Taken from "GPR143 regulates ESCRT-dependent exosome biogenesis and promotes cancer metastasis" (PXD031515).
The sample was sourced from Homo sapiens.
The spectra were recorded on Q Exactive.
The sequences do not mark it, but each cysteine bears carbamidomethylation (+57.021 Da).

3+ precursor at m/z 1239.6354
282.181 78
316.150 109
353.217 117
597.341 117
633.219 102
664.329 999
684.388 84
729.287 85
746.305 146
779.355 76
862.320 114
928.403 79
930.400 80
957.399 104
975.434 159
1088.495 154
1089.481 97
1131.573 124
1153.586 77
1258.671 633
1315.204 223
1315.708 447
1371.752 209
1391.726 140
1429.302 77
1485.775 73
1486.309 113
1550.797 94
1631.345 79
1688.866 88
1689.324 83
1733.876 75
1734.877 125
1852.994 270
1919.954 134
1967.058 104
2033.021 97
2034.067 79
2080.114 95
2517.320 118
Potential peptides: no reliable match
Neutral mass: 3715.884 Da